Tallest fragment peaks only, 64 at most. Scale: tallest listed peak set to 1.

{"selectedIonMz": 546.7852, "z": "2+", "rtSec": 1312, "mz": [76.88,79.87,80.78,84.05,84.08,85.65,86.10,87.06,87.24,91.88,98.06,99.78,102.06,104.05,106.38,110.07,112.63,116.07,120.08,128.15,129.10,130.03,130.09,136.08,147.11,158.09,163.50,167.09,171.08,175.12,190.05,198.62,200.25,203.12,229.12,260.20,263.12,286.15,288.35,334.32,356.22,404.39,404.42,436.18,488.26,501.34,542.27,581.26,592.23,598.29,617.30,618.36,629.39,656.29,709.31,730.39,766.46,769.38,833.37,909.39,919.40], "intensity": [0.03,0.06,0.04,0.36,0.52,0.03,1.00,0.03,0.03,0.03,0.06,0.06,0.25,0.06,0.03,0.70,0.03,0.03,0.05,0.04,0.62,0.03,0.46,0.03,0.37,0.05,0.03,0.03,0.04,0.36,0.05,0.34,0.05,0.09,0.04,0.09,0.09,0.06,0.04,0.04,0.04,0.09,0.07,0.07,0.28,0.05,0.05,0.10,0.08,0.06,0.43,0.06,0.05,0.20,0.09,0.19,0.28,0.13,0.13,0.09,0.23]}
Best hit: (ac)-M(ox)HHQAGLIK
ID confidence: 99%
Runners-up: none
Mods: acetylation on the N-terminus and oxidation on M1; Calculated mass: 1091.5546 Da; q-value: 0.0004; Precursor neutral mass: 1091.556 Da; Order not fixed by the main ion series: A5-L7
Identified fragments: {"imm(Q-NH3)": 84.05, "imm(K-NH3)": 84.08, "imm(L/I)": 86.10, "imm(M)": 104.05, "imm(H)": 110.07, "y1-H2O": 129.10, "y1-NH3": 130.09, "y1": 147.11, "b1": 190.05, "y2": 260.20, "b2-CH4SO": 263.12, "a3": 436.18, "y5": 501.34, "b4": 592.23, "y6": 629.39, "b6-CH4SO": 656.29, "y7": 766.46, "b7-CH4SO": 769.38, "b7": 833.37}

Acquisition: The sample was prepared from Schistosoma mansoni. Sample conditions: material: esophageal fragment; time: adult, 45 days after mouse infection. Proteins were digested with trypsin.